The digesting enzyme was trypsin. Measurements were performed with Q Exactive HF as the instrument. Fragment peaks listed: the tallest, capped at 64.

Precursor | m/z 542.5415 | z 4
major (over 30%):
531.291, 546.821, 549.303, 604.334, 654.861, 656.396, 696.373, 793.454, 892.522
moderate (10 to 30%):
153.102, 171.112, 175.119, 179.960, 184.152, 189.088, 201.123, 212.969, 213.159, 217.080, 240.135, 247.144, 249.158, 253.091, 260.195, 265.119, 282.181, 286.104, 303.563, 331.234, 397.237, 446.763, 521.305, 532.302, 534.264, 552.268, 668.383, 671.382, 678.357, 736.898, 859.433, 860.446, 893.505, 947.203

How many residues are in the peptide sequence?
Residue count: 19.

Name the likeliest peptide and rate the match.
KYLGSFYTDSLVHDPLALK, secure, 99%

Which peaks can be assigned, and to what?
int LG 171.112, int TD-CO 189.088, int SL 201.123, int LV 213.159, int TD 217.080, int HD 253.091, y2 260.195, int YT 265.119, int PLA 282.181, y3 331.234, y7++ 397.237, y8++ 446.763, a5 521.305, b5-H2O 531.291, y10++ 546.821, b5 549.303, y11++ 604.334, y12++ 654.861, y6 656.396, b6-H2O 678.357, b6 696.373, y7 793.454, b7 859.433, y8 892.522

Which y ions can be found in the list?
y2, y3, y6, y7, y8, y10, y11 and y12.

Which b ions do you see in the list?
b5, b6 and b7.

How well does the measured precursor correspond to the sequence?
The calculated m/z equals 542.5413; accordingly, the error equals +0.4 ppm.

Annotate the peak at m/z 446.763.
It is y8++ at m/z 446.763: the last 8 residues (VHDPLALK), charge 2+.